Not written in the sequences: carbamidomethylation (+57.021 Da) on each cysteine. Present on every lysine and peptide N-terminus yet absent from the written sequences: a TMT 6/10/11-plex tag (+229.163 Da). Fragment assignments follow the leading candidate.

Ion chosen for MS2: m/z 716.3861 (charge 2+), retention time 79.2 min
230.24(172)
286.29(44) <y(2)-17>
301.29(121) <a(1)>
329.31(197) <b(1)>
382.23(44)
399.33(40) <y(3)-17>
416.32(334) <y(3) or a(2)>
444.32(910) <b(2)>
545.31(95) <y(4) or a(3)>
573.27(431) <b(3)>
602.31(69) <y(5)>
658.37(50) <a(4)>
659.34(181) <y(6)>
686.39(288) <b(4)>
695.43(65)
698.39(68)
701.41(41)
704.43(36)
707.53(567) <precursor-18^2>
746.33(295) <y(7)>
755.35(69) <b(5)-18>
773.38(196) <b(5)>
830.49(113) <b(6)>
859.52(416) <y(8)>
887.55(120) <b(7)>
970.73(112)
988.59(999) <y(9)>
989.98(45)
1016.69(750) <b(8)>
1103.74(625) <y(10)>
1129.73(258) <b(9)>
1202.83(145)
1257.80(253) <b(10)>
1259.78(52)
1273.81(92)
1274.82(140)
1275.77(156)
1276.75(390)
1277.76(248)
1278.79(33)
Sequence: VDELSGGELQR - 0.99
Mass error: +0.6 ppm; Explained intensity: 80%; Cleavages seen: 10 of 10; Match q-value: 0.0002; Species: Paratrimastix pyriformis; Observed mass: 1430.758 Da; Stretches of unproven order: none

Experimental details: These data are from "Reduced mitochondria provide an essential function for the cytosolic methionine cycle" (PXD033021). Source organism: Paratrimastix pyriformis. The proteins had been digested by trypsin. Fragmentation was carried out by CID, with Orbitrap Fusion as the instrument. Fragments were measured at unit resolution, so match them within 0.5 m/z.